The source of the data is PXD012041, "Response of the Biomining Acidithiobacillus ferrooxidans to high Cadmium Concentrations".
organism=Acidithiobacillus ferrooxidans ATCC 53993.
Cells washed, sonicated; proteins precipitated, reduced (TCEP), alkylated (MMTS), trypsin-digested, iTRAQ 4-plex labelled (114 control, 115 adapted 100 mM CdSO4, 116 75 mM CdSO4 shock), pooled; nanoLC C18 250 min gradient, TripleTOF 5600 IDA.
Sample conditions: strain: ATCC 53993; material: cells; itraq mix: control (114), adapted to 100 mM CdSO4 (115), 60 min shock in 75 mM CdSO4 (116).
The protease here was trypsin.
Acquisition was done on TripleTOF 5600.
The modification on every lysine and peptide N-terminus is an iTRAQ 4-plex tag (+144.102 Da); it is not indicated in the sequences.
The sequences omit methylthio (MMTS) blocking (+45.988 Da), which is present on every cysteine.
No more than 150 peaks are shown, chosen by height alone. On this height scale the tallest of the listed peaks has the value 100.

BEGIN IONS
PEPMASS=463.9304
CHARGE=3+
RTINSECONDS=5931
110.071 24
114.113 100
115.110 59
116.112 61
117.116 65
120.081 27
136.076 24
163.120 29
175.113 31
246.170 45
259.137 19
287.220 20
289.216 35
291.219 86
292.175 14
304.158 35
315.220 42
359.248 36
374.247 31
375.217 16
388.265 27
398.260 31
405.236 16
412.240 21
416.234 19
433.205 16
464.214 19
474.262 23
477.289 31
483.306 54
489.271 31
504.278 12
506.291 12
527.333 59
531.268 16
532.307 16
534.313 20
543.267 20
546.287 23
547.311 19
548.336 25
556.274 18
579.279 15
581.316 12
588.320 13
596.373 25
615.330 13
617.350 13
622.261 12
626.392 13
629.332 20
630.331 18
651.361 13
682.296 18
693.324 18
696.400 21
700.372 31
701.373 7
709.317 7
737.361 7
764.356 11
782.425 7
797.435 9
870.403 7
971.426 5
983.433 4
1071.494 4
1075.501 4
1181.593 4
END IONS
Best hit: TLPAVAM[+15.9949]LEER - high, 90%
Cleavages seen: 6 of 10
Taxon: Acidithiobacillus ferrooxidans
Peak annotations: y2 = 304.158, y3 = 433.205, y4 = 546.287, y5 = 693.324, y6 = 764.356, b4 = 527.333, b5 = 626.392, tag reporter = 114.113, tag reporter = 115.110, tag reporter = 116.112, tag reporter = 117.116